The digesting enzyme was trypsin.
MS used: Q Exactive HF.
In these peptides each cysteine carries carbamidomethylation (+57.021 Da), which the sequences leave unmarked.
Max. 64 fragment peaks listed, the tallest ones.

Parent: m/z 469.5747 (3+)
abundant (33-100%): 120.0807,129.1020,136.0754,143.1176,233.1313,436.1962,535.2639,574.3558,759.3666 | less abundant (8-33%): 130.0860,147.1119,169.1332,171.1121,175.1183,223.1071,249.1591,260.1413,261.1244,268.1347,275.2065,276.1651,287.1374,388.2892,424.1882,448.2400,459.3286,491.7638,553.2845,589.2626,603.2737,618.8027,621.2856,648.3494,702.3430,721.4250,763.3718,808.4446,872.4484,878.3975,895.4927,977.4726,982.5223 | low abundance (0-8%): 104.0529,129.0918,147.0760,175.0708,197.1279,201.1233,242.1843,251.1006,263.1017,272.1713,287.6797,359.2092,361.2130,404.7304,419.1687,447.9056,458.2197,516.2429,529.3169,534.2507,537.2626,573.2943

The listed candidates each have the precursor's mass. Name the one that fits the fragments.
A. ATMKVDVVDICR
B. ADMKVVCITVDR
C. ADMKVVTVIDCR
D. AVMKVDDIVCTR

Option D, AVMKVDDIVCTR. Ion matches (b and y): 2 for A, 2 for B, 2 for C and 15 for D.

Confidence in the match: 0.99
Fragment assignments: y1 = 175.1183 | y2 = 276.1651 | y3 = 436.1962 | y4 = 535.2639 | y4^2 = 268.1347 | y5 = 648.3494 | y6 = 763.3718 | y7 = 878.3975 | y8 = 977.4726 | y9^2 = 553.2845 | y10^2 = 618.8027 | b2 = 171.1121 | b5 = 529.3169 | b7 = 759.3666 | b8 = 872.4484 | y3-NH3 = 419.1687 | a2 = 143.1176 | int VMK = 359.2092 | int KVDD = 458.2197 | imm M = 104.0529
Looks chimeric with: M(+15.99)LYSSSFDALKK [z=3] - y1 = 147.1119 | b2 = 261.1244 | y2 = 275.2065 | y3 = 388.2892 | b3 = 424.1882 | y4 = 459.3286 | y5 = 574.3558 | y6 = 721.4250 | y9 = 982.5223